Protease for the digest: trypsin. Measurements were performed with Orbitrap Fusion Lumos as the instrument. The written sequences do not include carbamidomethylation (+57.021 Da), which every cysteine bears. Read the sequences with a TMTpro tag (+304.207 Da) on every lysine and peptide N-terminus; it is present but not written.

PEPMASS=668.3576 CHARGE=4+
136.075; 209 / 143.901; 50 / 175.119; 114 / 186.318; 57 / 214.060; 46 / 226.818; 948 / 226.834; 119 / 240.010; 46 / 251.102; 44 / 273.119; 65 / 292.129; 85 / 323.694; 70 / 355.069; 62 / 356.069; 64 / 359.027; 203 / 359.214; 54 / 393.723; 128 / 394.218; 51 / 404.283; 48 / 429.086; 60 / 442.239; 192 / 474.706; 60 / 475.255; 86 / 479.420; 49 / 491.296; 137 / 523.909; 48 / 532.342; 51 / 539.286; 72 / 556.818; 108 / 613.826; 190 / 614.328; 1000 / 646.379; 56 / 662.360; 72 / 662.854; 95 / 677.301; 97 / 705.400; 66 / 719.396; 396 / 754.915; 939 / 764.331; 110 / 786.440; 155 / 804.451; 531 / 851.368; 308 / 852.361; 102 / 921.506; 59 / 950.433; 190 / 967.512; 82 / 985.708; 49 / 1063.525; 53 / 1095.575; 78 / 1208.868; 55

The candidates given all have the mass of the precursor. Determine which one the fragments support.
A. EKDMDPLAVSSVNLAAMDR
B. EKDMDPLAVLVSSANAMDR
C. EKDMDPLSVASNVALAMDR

EKDMDPLAVLVSSANAMDR, listed as B.

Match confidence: 99%
Peak annotations: 175.119 -> y1 | 677.301 -> y6 | 764.331 -> y7 | 851.368 -> y8 | 950.433 -> y9 | 1063.525 -> y10 | 491.296 -> b3++ | 556.818 -> b4++ | 614.328 -> b5++ | 662.854 -> b6++ | 719.396 -> b7++ | 754.915 -> b8++ | 804.451 -> b9++ | 273.119 -> y2-NH3